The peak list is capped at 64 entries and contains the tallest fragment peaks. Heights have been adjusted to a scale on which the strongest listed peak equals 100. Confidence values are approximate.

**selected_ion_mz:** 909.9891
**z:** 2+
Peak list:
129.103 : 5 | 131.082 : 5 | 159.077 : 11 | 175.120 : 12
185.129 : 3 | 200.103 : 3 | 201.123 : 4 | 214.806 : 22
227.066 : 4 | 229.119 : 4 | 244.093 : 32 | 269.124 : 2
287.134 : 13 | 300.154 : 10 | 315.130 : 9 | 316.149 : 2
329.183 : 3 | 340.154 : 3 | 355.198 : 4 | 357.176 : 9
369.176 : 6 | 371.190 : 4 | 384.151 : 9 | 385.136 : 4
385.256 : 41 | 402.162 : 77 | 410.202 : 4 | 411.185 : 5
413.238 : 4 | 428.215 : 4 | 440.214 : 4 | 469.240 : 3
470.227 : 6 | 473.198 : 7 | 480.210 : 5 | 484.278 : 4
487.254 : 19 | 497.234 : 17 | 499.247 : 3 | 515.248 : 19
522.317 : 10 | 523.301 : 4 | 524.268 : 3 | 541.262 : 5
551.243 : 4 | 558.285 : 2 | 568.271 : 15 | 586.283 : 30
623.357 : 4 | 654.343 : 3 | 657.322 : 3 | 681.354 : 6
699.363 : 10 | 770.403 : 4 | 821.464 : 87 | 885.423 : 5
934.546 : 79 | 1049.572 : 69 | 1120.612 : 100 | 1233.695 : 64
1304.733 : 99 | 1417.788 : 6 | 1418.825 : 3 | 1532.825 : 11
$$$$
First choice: SAQDIALADLPTTHPIR, 99%
PTMs: none; Formula: C79H131N23O26; Backbone bonds with an ion: 13 of 16; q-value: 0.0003; Precursor neutral mass: 1817.964 Da
Interpreted peaks:
- 175.120: y1
- 385.256: y3
- 522.317: y4
- 623.357: y5
- 821.464: y7
- 934.546: y8
- 1049.572: y9
- 1120.612: y10
- 1233.695: y11
- 1304.733: y12
- 159.077: b2
- 287.134: b3
- 402.162: b4
- 515.248: b5
- 586.283: b6
- 699.363: b7
- 770.403: b8
- 885.423: b9
- 269.124: b3-H2O
- 384.151: b4-H2O
- 385.136: b4-NH3
- 497.234: b5-H2O
- 568.271: b6-H2O
- 681.354: b7-H2O
- 131.082: a2
- 487.254: a5
- 558.285: a6
- 185.129: internal IA
- 200.103: internal AQ
- 201.123: internal DI-CO
- 229.119: internal DI
- 244.093: internal QD
- 300.154: internal DIA
- 315.130: internal AQD
- 357.176: internal QDI
- 371.190: internal ALAD
- 413.238: internal DIAL
- 428.215: internal AQDI

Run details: Species of origin: Brachypodium distachyon. Conditions of this sample: material: leaf; health: healthy; extract: co-immunoprecipitation eluate, in-gel trypsin digest. The peptides come from proteins digested with trypsin. Run on Q Exactive HF. Note that fragments of known charge are reported as if singly charged.